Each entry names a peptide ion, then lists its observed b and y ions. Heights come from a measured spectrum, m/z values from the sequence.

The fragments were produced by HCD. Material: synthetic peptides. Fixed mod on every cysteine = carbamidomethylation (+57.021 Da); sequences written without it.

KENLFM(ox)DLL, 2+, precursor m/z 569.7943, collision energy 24
<p m="132.102" h="25"/> (y1)
<p m="245.186" h="7"/> (y2)
<p m="258.145" h="2"/> (b2)
<p m="360.213" h="3"/> (y3)
<p m="372.188" h="3"/> (b3)
<p m="390.191" h="8"/> (b6 2+)
<p m="447.705" h="54"/> (b7 2+)
<p m="485.272" h="14"/> (b4)
<p m="504.247" h="14"/> (b8 2+)
<p m="507.248" h="6"/> (y4)
<p m="632.340" h="15"/> (b5)
<p m="654.317" h="7"/> (y5)
<p m="779.376" h="12"/> (b6)
<p m="894.403" h="100"/> (b7)
<p m="1007.487" h="49"/> (b8)

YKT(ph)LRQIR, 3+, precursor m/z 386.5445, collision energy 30
<p m="175.119" h="28"/> (y1)
<p m="286.685" h="14"/> (y4 2+)
<p m="288.203" h="6"/> (y2)
<p m="292.166" h="18"/> (b2)
<p m="343.227" h="100"/> (y5 2+)
<p m="371.686" h="2"/> (b5 2+)
<p m="416.262" h="17"/> (y3)
<p m="433.734" h="2"/> (y6 2+)
<p m="497.781" h="12"/> (y7 2+)
<p m="572.363" h="9"/> (y4)
<p m="685.447" h="5"/> (y5)

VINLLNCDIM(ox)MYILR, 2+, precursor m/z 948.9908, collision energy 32
<p m="175.119" h="14"/> (y1)
<p m="213.160" h="29"/> (b2)
<p m="288.203" h="15"/> (y2)
<p m="327.203" h="100"/> (b3)
<p m="401.287" h="15"/> (y3)
<p m="440.287" h="36"/> (b4)
<p m="553.371" h="5"/> (b5)
<p m="564.350" h="13"/> (y4)
<p m="667.414" h="1"/> (b6)
<p m="672.809" h="2"/> (y10 2+)
<p m="695.391" h="12"/> (y5)
<p m="827.444" h="1"/> (b7)
<p m="842.426" h="14"/> (y6)
<p m="955.510" h="12"/> (y7)
<p m="1070.537" h="16"/> (y8)
<p m="1230.568" h="23"/> (y9)
<p m="1344.611" h="51"/> (y10)
<p m="1457.695" h="20"/> (y11)
<p m="1570.779" h="3"/> (y12)

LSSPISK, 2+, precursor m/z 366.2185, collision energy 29
<p m="147.113" h="17"/> (y1)
<p m="201.123" h="19"/> (b2)
<p m="234.145" h="26"/> (y2)
<p m="288.155" h="3"/> (b3)
<p m="385.208" h="3"/> (b4)
<p m="444.282" h="17"/> (y4)
<p m="531.314" h="37"/> (y5)
<p m="618.346" h="100"/> (y6)

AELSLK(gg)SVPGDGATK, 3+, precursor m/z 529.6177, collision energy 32
<p m="147.113" h="3"/> (y1)
<p m="201.087" h="22"/> (b2)
<p m="248.160" h="4"/> (y2)
<p m="314.171" h="5"/> (b3)
<p m="323.164" h="37"/> (y7 2+)
<p m="376.219" h="9"/> (y4)
<p m="401.203" h="4"/> (b4)
<p m="491.246" h="3"/> (y5)
<p m="514.287" h="2"/> (b5)
<p m="537.283" h="3"/> (y10 2+)
<p m="548.267" h="15"/> (y6)
<p m="645.320" h="100"/> (y7)
<p m="744.389" h="3"/> (y8)
<p m="756.425" h="2"/> (b6)
<p m="831.421" h="8"/> (y9)
<p m="843.457" h="5"/> (b7)
<p m="942.525" h="1"/> (b8)
<p m="1073.559" h="2"/> (y10)

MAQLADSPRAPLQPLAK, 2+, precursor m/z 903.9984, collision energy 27
<p m="147.113" h="9"/> (y1)
<p m="218.150" h="22"/> (y2)
<p m="331.143" h="28"/> (b3)
<p m="331.234" h="2"/> (y3)
<p m="428.287" h="100"/> (y4)
<p m="444.228" h="13"/> (b4)
<p m="515.265" h="11"/> (b5)
<p m="521.261" h="2"/> (b10 2+)
<p m="556.345" h="3"/> (y5)
<p m="589.356" h="27"/> (y11 2+)
<p m="630.292" h="21"/> (b6)
<p m="646.870" h="5"/> (y12 2+)
<p m="682.388" h="3"/> (y13 2+)
<p m="690.359" h="31"/> (b13 2+)
<p m="717.324" h="8"/> (b7)
<p m="738.885" h="18"/> (b14 2+)
<p m="766.482" h="8"/> (y7)
<p m="795.427" h="13"/> (b15 2+)
<p m="802.960" h="13"/> (y15 2+)
<p m="830.946" h="19"/> (b16 2+)
<p m="837.519" h="3"/> (y8)
<p m="838.478" h="10"/> (y16 2+)
<p m="970.477" h="2"/> (b9)
<p m="1041.515" h="11"/> (b10)
<p m="1090.673" h="16"/> (y10)
<p m="1177.705" h="27"/> (y11)
<p m="1251.651" h="12"/> (b12)
<p m="1292.732" h="15"/> (y12)
<p m="1363.769" h="13"/> (y13)
<p m="1379.710" h="80"/> (b13)
<p m="1476.853" h="7"/> (y14)
<p m="1589.847" h="4"/> (b15)
<p m="1660.884" h="3"/> (b16)

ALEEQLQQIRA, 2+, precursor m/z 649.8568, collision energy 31
<p m="185.128" h="92"/> (b2)
<p m="246.156" h="82"/> (y2)
<p m="314.171" h="33"/> (b3)
<p m="359.240" h="34"/> (y3)
<p m="428.754" h="3"/> (y7 2+)
<p m="443.214" h="17"/> (b4)
<p m="487.299" h="68"/> (y4)
<p m="493.275" h="3"/> (y8 2+)
<p m="557.796" h="4"/> (y9 2+)
<p m="571.272" h="15"/> (b5)
<p m="605.333" h="2"/> (b10 2+)
<p m="614.338" h="3"/> (y10 2+)
<p m="615.357" h="100"/> (y5)
<p m="684.356" h="12"/> (b6)
<p m="728.441" h="72"/> (y6)
<p m="812.415" h="4"/> (b7)
<p m="856.500" h="62"/> (y7)
<p m="940.473" h="3"/> (b8)
<p m="985.543" h="57"/> (y8)
<p m="1053.557" h="3"/> (b9)
<p m="1114.585" h="51"/> (y9)

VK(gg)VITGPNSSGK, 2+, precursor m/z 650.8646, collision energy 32
<p m="147.113" h="6"/> (y1)
<p m="204.134" h="4"/> (y2)
<p m="291.166" h="5"/> (y3)
<p m="342.214" h="28"/> (b2)
<p m="378.198" h="6"/> (y4)
<p m="441.282" h="20"/> (b3)
<p m="554.366" h="6"/> (b4)
<p m="589.294" h="15"/> (y6)
<p m="601.330" h="12"/> (y11 2+)
<p m="646.315" h="39"/> (y7)
<p m="655.414" h="3"/> (b5)
<p m="712.435" h="2"/> (b6)
<p m="747.363" h="67"/> (y8)
<p m="860.447" h="66"/> (y9)
<p m="959.516" h="100"/> (y10)
<p m="1201.654" h="3"/> (y11)